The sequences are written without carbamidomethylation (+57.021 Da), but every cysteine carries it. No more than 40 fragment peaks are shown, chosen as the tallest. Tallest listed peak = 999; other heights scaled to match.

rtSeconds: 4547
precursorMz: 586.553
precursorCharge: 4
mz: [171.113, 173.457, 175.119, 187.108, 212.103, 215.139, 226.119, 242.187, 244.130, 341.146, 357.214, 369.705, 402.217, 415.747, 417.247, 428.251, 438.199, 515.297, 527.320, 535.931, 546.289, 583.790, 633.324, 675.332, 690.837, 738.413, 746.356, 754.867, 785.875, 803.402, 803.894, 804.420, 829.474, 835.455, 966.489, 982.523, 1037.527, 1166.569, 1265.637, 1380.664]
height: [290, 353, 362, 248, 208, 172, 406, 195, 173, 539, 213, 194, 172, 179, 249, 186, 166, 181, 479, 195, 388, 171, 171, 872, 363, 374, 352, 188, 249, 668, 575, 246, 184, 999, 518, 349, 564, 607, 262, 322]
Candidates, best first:
#1 VAIKDPNPQDVEAYKEELER	99%
PTMs: none; Formula: C102H163N27O36; Calculated monoisotopic mass: 2342.1754 Da; Explained intensity: 65%; Cleavages seen: 14 of 19; Taxon: Fusobacterium nucleatum; Observed mass: 2342.183 Da
Labelled peaks: 171.113: b2, 175.119: y1, 212.103: internal-PN, 226.119: internal-PQ, 242.187: internal-IK, 244.130: internal-KD, 341.146: internal-PQD, 357.214: internal-IKD, 402.217: y6++, 417.247: y3, 428.251: internal-AIKD, 527.320: b5, 535.931: y13+++, 546.289: y4, 583.790: y9++, 633.324: y10++, 675.332: y5, 690.837: y11++, 738.413: b7, 746.356: y12-NH3++, 754.867: y12++, 966.489: y7, 1037.527: y8, 1166.569: y9, 1265.637: y10, 1380.664: y11

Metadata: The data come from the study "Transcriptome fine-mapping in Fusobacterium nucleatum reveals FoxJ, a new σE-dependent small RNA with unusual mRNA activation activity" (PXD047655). The sample was taken from Fusobacterium nucleatum subsp. nucleatum ATCC 23726. Conditions of this sample: strain: ATCC 23726; material: cells; genome: NZ_CP028109.1. The peptides result from digestion with trypsin. Instrument: Orbitrap Fusion; fragmentation: HCD.